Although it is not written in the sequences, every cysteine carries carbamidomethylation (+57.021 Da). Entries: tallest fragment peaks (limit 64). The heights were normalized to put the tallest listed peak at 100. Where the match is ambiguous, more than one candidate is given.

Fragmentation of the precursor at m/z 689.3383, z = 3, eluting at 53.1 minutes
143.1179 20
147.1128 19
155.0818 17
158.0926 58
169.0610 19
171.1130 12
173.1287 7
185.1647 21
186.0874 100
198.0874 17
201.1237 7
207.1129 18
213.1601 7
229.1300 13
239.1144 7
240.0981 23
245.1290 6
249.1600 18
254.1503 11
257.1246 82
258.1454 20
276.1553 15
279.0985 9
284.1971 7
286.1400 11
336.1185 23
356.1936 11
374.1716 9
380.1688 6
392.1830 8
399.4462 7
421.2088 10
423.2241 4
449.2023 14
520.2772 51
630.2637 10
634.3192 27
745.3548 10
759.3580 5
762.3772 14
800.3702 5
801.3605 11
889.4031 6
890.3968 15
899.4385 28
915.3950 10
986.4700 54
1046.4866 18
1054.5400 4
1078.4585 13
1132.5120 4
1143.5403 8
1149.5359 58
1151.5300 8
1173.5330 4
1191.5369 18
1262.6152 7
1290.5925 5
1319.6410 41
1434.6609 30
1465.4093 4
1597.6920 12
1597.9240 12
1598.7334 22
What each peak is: 147.1128 y1, 276.1553 y2, 423.2241 y3, 520.2772 y4, 634.3192 y5, 762.3772 y6, 899.4385 y7, 986.4700 y8, 1149.5359 y9, 1262.6152 y10, 1319.6410 y11, 1434.6609 y12, 186.0874 b2, 257.1246 b3, 356.1936 b4, 258.1454 y2-H2O, 745.3548 y6-NH3, 1132.5120 y9-NH3, 169.0610 b2-NH3, 239.1144 b3-H2O, 240.0981 b3-NH3, 158.0926 a2, 229.1300 a3, 143.1179 int AV-CO, 171.1130 int AV, 185.1647 int VI-CO, 213.1601 int VI, 245.1290 int PF, 279.0985 int YD, 284.1971 int AVI, 286.1400 int DGL, 336.1185 int YDG, 374.1716 int PFE, 380.1688 int HQN, 392.1830 int IYD, 421.2088 int GLYS, 449.2023 int IYDG
Proposed peptide: NAAVIYDGLYSHQNPFEK [near certain]
PTMs: none | Formula: C94H136N24O29 | Calculated mass: 2064.9905 Da | Error: +1.2 ppm | Share of listed intensity explained: 75% | Backbone bonds with an ion: 15 of 17 | Neutral mass: 2064.993 Da | Stretches of unproven order: N1-A2, I5-Y6

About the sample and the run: Source organism: Schistosoma mansoni. Experimental condition: material: esophageal fragment; time: adult, 45 days after mouse infection. Digestion was done with trypsin.